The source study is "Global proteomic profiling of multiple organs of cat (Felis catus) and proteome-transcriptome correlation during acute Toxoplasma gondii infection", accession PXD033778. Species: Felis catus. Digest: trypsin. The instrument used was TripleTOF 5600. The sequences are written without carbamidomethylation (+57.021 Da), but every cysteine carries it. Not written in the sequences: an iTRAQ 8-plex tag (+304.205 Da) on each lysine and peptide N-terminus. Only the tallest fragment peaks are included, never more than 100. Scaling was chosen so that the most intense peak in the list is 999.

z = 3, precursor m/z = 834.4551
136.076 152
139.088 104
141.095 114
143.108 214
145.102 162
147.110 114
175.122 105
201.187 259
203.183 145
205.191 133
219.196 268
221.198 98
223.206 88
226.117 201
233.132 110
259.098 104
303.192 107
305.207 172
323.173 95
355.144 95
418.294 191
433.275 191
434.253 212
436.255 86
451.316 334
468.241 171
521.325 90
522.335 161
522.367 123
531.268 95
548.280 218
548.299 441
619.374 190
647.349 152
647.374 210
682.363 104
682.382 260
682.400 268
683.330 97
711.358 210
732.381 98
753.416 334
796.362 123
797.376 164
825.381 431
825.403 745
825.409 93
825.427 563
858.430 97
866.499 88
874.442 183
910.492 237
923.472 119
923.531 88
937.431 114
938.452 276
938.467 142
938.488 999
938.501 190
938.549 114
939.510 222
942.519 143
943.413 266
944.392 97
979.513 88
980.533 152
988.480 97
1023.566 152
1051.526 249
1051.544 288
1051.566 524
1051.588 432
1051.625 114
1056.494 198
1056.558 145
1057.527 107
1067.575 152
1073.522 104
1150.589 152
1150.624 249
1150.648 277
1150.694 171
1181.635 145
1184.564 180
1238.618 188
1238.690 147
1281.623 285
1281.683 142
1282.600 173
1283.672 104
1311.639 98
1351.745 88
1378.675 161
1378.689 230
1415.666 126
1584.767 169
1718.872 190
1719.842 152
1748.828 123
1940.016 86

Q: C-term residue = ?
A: K, lysine.

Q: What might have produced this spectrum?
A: QDYNLLVIGGGSGGLACAK (secure)

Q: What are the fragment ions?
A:
* 136.076 = Y immonium
* 433.275 = b1
* 451.316 = y1
* 531.268 = b2-NH3
* 548.299 = b2
* 682.382 = y3
* 711.358 = b3
* 753.416 = y4
* 825.403 = b4
* 866.499 = y5
* 910.492 = a5
* 923.531 = y6
* 938.488 = b5
* 980.533 = y7
* 1051.566 = b6
* 1067.575 = y8
* 1150.648 = b7
* 1181.635 = y10
* 1351.745 = y12

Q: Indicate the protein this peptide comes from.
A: thioredoxin-disulfide reductase (NADPH) (TXNRD2, A0ABI7ZIH2), residues 40 to 58.

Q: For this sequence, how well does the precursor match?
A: The m/z calculates to 834.4596, so the error is -5.4 ppm.

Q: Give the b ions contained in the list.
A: b1, b2, b3, b4, b5, b6 and b7.